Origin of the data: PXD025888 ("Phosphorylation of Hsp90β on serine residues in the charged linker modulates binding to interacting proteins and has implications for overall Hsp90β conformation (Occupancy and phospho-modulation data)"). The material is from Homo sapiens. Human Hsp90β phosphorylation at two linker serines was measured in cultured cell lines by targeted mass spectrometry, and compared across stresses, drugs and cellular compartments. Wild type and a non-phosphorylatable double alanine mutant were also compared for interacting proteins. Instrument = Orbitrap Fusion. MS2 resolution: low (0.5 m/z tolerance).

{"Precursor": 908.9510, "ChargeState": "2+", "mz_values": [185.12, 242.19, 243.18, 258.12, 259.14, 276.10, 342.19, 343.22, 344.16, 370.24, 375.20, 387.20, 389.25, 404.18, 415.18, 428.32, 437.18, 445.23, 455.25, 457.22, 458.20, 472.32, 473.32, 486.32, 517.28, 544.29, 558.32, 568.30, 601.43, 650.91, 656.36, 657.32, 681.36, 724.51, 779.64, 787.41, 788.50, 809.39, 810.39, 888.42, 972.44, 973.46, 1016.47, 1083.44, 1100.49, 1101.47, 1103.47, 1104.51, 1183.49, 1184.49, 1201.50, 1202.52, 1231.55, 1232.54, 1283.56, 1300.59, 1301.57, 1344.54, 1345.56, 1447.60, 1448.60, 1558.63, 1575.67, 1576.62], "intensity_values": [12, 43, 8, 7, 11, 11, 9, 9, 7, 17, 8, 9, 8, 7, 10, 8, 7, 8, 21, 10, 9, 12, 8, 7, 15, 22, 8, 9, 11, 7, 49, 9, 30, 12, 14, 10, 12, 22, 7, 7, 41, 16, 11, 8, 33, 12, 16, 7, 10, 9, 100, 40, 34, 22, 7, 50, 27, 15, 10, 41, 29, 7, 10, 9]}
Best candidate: GAIQFVTQYQHSSGQR[Label:13C(6)15N(4)]
Match confidence: 99%
Next best: none close
PTMs: a heavy SILAC label on R16
Calculated monoisotopic mass: 1815.8892 Da
Intensity explained: 62%
Bond coverage: 11 of 15
Protein match: Protein transport protein Sec23A (SEC23A, Q15436)
Protein positions: 477-492
Species: Homo sapiens
Measured neutral mass: 1815.887 Da
Order taken from the database: G1-I3, S13-Q15
Marked peaks: 185.12 [y1+], 242.19 [b3+], 342.19 [a4+], 370.24 [y3+ or b4+], 457.22 [y4+], 517.28 [b5+], 544.29 [y5+], 601.43 [y10++], 650.91 [y11++], 681.36 [y6+], 724.51 [y12++ or b13++], 788.50 [y13++], 809.39 [y7+], 810.39 [y7+ M+1], 972.44 [y8+], 973.46 [y8+ M+1], 1083.44 [y9-NH3+], 1100.49 [y9+], 1101.47 [y9+ M+1], 1183.49 [y10-H2O+], 1201.50 [y10+], 1202.52 [y10+ M+1], 1283.56 [y11-NH3+], 1300.59 [y11+], 1301.57 [y11+ M+1], 1447.60 [y12+], 1448.60 [y12+ M+1], 1558.63 [y13-NH3+], 1575.67 [y13+], 1576.62 [y13+ M+1]